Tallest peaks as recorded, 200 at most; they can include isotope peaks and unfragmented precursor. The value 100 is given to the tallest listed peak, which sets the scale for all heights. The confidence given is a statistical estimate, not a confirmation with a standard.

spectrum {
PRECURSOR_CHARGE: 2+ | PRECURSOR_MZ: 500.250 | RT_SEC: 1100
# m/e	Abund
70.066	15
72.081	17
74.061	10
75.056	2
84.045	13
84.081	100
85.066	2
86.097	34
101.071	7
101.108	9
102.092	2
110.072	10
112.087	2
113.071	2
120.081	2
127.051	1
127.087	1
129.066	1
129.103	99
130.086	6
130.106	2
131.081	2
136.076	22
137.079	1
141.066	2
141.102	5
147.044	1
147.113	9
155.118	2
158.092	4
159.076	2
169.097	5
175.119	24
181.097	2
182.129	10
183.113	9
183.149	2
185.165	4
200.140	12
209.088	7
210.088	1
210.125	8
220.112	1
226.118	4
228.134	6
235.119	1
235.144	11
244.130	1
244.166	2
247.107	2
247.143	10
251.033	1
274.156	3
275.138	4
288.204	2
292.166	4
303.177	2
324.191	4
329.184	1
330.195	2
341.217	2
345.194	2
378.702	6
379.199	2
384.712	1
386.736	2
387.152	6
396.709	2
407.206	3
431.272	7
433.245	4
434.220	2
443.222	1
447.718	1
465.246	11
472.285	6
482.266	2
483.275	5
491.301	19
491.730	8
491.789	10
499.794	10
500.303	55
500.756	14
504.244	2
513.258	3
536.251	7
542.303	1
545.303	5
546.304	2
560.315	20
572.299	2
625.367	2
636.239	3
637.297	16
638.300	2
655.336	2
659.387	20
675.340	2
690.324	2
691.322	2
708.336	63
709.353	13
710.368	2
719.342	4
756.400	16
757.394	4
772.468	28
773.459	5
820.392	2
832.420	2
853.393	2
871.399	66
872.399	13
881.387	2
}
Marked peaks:
* 175.119 = y1 +R
* 407.206 = y3 +TM
* 536.251 = y4 +E
* 637.297 = y5 +T
* 708.336 = y6 +A
* 871.399 = y7 +Y
* 292.166 = b2 +KY
* 158.092 = y1-NH3
* 690.324 = y6-H2O
* 853.393 = y7-H2O
* 274.156 = b2-H2O
* 275.138 = b2-NH3
* 345.194 = b3-H2O
* 101.108 = a1
* 74.061 = Imm-T
* 84.045 = Imm-E-H2O
* 84.081 = Imm-K-NH3
* 112.087 = Imm-R-NH3
* 136.076 = Imm-Y
* 137.079 = Imm-Y iso1
* 638.300 = y5 iso1
* 691.322 = y6-H2O iso1
* 872.399 = y7 iso1
Proposed peptide: KYATETMR, 99%
Calculated mass: 998.4855 Da
Matched intensity: 36%
Order not shown by the fragments: T6-M7

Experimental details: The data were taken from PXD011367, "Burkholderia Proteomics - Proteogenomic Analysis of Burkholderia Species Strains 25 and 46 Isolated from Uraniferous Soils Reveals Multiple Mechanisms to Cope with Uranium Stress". Material from Burkholderia sp. H5.7(2011) was analysed. The sample: strain: SRS-46; genome: SAMN08567954; material: cells; treatment: untreated (no uranium); dose: 0 µM uranium; time: 1 day; medium: 4 M medium with 0.04% yeast extract. Digestion enzyme: trypsin. The experiment used Q Exactive as its mass spectrometer.